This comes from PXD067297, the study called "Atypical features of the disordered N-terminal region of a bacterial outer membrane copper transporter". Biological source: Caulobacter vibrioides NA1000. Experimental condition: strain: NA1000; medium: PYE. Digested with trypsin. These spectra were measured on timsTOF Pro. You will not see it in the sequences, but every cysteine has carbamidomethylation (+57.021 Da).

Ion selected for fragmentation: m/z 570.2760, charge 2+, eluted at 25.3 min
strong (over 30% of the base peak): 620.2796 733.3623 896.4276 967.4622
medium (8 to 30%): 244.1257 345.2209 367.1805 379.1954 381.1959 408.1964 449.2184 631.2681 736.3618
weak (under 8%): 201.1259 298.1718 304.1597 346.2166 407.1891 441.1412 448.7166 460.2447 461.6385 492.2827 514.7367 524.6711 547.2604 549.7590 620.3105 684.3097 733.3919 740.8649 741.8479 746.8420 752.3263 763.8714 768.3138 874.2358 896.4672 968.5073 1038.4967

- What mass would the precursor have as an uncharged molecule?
  In daltons, 1138.537, from (m/z − 1.00728) × 2.

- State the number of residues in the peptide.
  Residues: 10.

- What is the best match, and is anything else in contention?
  TAAYICDGIR - 99%

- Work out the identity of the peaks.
  m/z 733.36: y6
m/z 620.28: y5
m/z 967.46: y8
m/z 896.43: y7
m/z 379.20: a4
m/z 345.22: y3
m/z 244.13: b3
m/z 367.18: y6^2
m/z 407.19: b4
m/z 1038.50: y9
m/z 448.72: y7^2
m/z 460.24: y4

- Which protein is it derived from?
  3-oxoadipyl-CoA thiolase (CCNA_02490, A0A0H3C9X2), residues 2 to 11; it is shared, with other genes numbering 1.

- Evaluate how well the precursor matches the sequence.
  From the calculated m/z, 570.2793, an error of -5.8 ppm follows.